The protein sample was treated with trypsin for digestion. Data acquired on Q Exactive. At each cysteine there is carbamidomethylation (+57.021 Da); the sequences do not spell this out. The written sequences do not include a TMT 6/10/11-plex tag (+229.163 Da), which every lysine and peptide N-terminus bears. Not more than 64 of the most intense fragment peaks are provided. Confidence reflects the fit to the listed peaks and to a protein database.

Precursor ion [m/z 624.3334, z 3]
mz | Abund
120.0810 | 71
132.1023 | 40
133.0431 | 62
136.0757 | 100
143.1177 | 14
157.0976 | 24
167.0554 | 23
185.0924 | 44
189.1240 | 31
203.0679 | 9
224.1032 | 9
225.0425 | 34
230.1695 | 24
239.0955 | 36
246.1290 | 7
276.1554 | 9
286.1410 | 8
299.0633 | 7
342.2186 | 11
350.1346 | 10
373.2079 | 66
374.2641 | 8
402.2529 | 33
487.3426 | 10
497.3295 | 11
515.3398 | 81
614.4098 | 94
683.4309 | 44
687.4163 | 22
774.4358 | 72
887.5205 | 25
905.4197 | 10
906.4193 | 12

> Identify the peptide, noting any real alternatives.
1. ATLVCLVSDFYPSGL (high)

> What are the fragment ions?
132.1023 y1 | 189.1240 y2 | 276.1554 y3 | 373.2079 y4 | 402.2529 b2 | 515.3398 b3 | 614.4098 b4 | 774.4358 b5 | 887.5205 b6 | 497.3295 b3-H2O | 374.2641 a2 | 487.3426 a3 | 157.0976 int PS-CO | 185.0924 int PS | 203.0679 int SD | 350.1346 int SDF | 120.0810 immonium F | 133.0431 immonium C(cam) | 136.0757 immonium Y | 230.1695 cleaved tag

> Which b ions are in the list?
b2, b3, b4, b5 and b6.

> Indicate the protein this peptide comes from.
Ig lambda variable (A0A291NHC3), residues 159 to 173 (not unique: other genes encoding it, 4).